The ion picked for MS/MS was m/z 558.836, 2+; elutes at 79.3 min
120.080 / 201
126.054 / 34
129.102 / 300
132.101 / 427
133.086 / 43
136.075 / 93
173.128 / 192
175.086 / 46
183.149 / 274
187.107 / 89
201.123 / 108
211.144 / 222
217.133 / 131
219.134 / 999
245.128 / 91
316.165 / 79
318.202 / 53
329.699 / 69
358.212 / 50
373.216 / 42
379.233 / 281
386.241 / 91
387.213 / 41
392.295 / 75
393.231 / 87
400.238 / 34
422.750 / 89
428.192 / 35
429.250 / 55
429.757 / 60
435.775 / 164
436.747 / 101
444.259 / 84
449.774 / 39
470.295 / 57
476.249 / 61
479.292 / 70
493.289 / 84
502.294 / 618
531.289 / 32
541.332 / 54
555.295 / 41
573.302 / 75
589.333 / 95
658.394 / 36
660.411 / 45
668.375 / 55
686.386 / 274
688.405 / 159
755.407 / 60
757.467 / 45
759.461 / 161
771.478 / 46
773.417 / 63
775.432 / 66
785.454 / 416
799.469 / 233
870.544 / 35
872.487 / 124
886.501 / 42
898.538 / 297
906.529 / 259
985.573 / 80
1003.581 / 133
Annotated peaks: 132.10 is y1 +L | 219.13 is y2 +S | 318.20 is y3 +V | 759.46 is y7 | 906.53 is y8 +F | 1003.58 is y9 +P | 502.29 is y9^2 | 211.14 is b2 +LP | 358.21 is b3 +F | 429.25 is b4 +A | 686.39 is b6 +KE | 799.47 is b7 +I | 400.24 is b7^2 | 898.54 is b8 +V | 449.77 is b8^2 | 985.57 is b9 +S | 493.29 is b9^2 | 201.12 is y2-H2O | 668.38 is b6-H2O | 183.15 is a2 | 658.39 is a6 | 771.48 is a7 | 870.54 is a8 | 187.11 is int VS | 217.13 is int PF-CO | 245.13 is int PF | 316.17 is int PFA | 444.26 is int PFAK | 470.30 is int KEIV | 476.25 is int FAKE | 573.30 is int PFAKE | 120.08 is Imm-F
Call: LPFAKEIVSL (0.99)
PTMs: none
Molecular formula: C54H89N11O14
Matched intensity: 63%
Source protein: Pre-mRNA cleavage complex 2 protein Pcf11 (PCF11, O94913)
Position in protein: 48-57
Protein's organism: Homo sapiens

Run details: Origin (species): Homo sapiens. The workflow contained no protease digestion step. Spectra from Q Exactive, fragmentation method HCD.